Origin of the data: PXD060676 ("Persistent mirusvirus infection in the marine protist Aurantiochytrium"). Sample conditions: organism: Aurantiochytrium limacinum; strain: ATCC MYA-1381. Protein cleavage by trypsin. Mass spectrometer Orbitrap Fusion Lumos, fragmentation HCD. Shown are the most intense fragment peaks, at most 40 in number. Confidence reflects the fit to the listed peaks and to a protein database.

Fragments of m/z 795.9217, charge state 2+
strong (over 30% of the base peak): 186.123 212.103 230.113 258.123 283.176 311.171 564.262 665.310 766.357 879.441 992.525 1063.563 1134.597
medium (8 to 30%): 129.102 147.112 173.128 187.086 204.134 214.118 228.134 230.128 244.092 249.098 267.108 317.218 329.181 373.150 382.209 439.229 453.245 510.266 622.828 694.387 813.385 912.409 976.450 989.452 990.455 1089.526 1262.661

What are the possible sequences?
1) GATVQAAILTTGSDSAK: near certain, 99%

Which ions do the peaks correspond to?
129.102 (y1-H2O); 147.112 (y1); 212.103 (b3-H2O); 228.134 (int VQ); 230.113 (b3); 311.171 (b4-H2O); 329.181 (b4); 439.229 (b5-H2O); 510.266 (b6-H2O); 564.262 (y6); 622.828 (y13-H2O²⁺); 665.310 (y7); 694.387 (b8-H2O); 766.357 (y8); 879.441 (y9); 992.525 (y10); 1063.563 (y11); 1134.597 (y12); 1262.661 (y13)

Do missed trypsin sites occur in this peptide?
No site was missed.

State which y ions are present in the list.
y1, y6, y7, y8, y9, y10, y11, y12 and y13.

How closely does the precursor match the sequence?
The calculated m/z equals 795.9203; accordingly, the error equals +1.7 ppm.

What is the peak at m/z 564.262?
You are looking at y6 at m/z 564.262, which corresponds to the last 6 residues (GSDSAK), charge 1+.